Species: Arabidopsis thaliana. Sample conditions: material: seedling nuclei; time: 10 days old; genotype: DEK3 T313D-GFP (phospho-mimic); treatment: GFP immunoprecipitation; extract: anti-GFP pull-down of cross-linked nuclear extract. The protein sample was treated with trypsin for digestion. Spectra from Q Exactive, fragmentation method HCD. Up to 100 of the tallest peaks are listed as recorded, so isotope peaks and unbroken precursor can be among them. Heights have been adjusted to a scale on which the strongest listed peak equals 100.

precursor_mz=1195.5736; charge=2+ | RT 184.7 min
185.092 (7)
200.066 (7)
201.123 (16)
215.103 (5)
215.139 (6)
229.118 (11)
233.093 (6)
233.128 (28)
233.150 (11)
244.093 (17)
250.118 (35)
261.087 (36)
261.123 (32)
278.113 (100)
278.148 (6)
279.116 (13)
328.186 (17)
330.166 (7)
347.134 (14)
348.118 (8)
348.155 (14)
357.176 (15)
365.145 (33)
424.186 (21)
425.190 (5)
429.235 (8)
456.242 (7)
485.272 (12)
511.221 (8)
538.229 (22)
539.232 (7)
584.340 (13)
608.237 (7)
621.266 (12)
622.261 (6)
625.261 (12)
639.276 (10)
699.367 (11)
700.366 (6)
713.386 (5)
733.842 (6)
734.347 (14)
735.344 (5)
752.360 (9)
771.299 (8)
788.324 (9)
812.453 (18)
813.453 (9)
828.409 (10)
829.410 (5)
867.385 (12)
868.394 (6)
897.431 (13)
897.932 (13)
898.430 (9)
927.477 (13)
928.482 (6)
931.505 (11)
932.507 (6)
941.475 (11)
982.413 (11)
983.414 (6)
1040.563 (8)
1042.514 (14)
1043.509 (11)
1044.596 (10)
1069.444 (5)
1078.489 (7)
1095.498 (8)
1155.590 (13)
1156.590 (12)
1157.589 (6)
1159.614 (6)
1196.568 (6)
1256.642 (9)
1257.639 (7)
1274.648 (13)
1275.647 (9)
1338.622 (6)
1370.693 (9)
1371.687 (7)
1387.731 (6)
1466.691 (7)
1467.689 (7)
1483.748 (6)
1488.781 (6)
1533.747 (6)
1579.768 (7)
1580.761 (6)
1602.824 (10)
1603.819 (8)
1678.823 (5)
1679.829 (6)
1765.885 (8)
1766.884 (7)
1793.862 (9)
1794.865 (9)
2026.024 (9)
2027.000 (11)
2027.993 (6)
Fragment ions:
233.150	y_2 +LT
931.505	y_8
1044.596	y_9 +L
1159.614	y_10 +D
1274.648	y_11 +D
1387.731	y_12 +I
1488.781	y_13 +T
1602.824	y_14 +N
1765.885	y_15 +Y
278.113	b_2 +NY
365.145	b_3 +S
625.261	b_5 +PY
788.324	b_6 +Y
215.139	y_2-H2O
330.166	y_3-H2O
429.235	y_4-H2O
1256.642	y_11-H2O
1370.693	y_12-NH3
261.087	b_2-NH3
347.134	b_3-H2O
348.118	b_3-NH3
608.237	b_5-NH3
771.299	b_6-NH3
250.118	a_2
328.186	internal IVD
348.155	internal YSP
357.176	internal DQI
424.186	internal PYY
456.242	internal DQIV
485.272	internal LKDQ
511.221	internal YSPY
538.229	internal PYYN
639.276	internal PYYNT
752.360	internal PYYNTI
279.116	b_2+i
425.190	internal PYY+i
539.232	internal PYYN+i
932.507	y_8+i
1257.639	y_11-H2O+i
1275.647	y_11+i
1371.687	y_12-NH3+i
1603.819	y_14+i
1766.884	y_15+i
Call: NYSPYYNTIDDLKDQIVDLT (99%)
Formula: C107H160N24O38; Precursor error: +0.0 ppm; Intensity explained: 52%; Bonds covered: 11 of 19; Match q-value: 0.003; Protein's organism: Homo sapiens; Neutral mass: 2389.133 Da; Cleavage: one end was not made by the enzyme